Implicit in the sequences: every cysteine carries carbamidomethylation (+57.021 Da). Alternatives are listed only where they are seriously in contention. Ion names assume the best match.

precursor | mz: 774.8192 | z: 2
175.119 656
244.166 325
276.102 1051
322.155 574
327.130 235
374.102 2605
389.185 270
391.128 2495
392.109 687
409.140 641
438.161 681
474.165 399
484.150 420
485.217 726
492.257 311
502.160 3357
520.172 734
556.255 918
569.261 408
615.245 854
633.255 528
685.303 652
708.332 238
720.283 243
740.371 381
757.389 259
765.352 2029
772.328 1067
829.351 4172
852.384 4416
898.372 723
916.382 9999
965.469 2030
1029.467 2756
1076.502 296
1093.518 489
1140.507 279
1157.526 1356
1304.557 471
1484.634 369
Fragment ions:
y1 +R 175.119
y2 +M[Oxidation] 322.155
y3 +Y 485.217
y4 +A 556.255
y5 +E 685.303
y6 +S 772.328
y7 +G 829.351
y8 +S 916.382
y9 +L 1029.467
y10 +Q 1157.526
y11 +M[Oxidation] 1304.557
b3 +EDM[Oxidation] 392.109
b4 +Q 520.172
b5 +L 633.255
b6 +S 720.283
y4-CH4SO 492.257
y6-CH4SO 708.332
y7-CH4SO 765.352
y8-CH4SO 852.384
y8-H2O 898.372
y9-CH4SO 965.469
y10-NH3 1140.507
b3-H2O 374.102
b4-H2O 502.160
b5-CH4SO 569.261
b5-H2O 615.245
M[Oxidation]Q internal 276.102
M[Oxidation]QL internal 389.185
DM[Oxidation]Q internal 391.128
Assignment: EDM[Oxidation]QLSGSEAYM[Oxidation]R
Confidence in the match: confident, 99%
Modified residues: oxidation on M3 and oxidation on M12
Chemical formula: C61H97N17O26S2
Precursor error: +0.4 ppm
Matched intensity: 91%
Cleavages seen: 11 of 12
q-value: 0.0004
Observed mass: 1547.624 Da

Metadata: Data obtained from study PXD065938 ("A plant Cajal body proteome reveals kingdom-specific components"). The material is from Nicotiana benthamiana. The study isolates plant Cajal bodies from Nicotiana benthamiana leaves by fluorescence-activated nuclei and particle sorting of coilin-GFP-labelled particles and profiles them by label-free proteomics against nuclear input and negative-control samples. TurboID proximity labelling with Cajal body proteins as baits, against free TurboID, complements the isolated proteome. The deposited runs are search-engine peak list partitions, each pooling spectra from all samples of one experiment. Sample conditions: material: leaf nuclear fractions and isolated Cajal bodies; extract: fluorescence-activated sorted nuclei and particles, crosslink reversed; method: label-free, Orbitrap Exploris 480, top20 HCD; pooled peak list. Digestion was done with trypsin. Fragments with a clear isotope pattern were recalculated as singly charged ions.